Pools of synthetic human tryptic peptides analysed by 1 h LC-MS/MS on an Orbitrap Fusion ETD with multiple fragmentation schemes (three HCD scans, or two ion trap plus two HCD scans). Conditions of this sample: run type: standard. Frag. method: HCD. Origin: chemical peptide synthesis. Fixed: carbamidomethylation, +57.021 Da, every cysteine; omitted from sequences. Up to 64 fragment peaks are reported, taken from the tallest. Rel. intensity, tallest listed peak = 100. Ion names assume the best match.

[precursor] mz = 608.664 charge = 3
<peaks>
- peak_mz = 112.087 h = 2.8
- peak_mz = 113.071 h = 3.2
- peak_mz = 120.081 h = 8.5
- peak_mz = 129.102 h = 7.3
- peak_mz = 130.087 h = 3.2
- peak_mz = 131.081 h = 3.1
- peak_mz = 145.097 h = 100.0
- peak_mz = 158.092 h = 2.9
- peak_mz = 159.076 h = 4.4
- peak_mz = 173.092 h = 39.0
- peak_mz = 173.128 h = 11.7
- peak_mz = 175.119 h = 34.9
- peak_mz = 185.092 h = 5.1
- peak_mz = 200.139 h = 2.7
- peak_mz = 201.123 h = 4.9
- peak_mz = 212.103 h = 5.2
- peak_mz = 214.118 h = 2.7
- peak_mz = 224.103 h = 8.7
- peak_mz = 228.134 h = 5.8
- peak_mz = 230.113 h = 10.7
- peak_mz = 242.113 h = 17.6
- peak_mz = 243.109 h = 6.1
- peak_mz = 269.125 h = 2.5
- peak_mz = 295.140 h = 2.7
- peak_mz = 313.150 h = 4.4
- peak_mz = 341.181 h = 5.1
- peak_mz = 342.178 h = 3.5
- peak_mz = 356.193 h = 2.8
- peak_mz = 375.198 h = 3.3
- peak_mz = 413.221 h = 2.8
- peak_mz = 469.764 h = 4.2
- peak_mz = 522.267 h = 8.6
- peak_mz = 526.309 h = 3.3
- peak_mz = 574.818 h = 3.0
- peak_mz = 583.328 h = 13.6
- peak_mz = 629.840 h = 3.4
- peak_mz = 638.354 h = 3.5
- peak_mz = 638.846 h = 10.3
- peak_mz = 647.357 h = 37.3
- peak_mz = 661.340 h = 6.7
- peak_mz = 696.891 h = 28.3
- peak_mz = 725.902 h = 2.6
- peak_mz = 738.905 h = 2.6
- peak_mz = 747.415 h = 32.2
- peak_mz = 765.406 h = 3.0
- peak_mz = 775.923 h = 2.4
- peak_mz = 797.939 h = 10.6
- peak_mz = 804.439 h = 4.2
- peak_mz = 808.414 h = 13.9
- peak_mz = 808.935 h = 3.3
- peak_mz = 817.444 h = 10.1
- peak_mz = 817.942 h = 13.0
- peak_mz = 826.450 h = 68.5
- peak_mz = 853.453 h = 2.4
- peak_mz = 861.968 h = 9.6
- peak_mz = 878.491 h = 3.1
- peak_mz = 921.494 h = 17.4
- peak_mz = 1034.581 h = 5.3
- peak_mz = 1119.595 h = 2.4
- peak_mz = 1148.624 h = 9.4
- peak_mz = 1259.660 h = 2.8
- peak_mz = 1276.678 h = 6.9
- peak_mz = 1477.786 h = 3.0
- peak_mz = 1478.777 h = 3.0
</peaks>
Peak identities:
y1 +R 175.119
y3 +AE 375.198
y4 +F 522.267
y6^2 +FR 413.221
y7^2 +L 469.764
y8^2 +I 526.309
y9^2 +N 583.328
y10^2 +Q 647.357
y11^2 +V 696.891
y12^2 +T 747.415
y13^2 +T 797.939
y14^2 +G 826.450
y15^2 +A 861.968
b2 +TA 173.092
b3 +G 230.113
y1-17 158.092
y5-17 661.340
y6-17 808.414
y7-17 921.494
y8-17 1034.581
y9-17 1148.624
y9-17^2 574.818
y10-17 1276.678
y10-18^2 638.354
y10-17^2 638.846
y12-17^2 738.905
y14-18^2 817.444
y14-17^2 817.942
y15-17^2 853.453
b3-18 212.103
b4-18 313.150
a2 145.097
GT-28 internal 131.081
GT internal 159.076
TV-28 internal 173.128
VQ-28 internal 200.139
TV internal 201.123
VQ internal 228.134
QN internal 243.109
VQN internal 342.178
QNI internal 356.193
immonium R-17 112.087
immonium F 120.081
Candidate: TAGTTVQNILFRFAER (almost certain)
PTMs: none | Formula: C81H130N24O24 | Calculated monoisotopic mass: 1822.9690 Da | Cleavages seen: 13 of 15 | Stretches of unproven order: F11-R12, A14-E15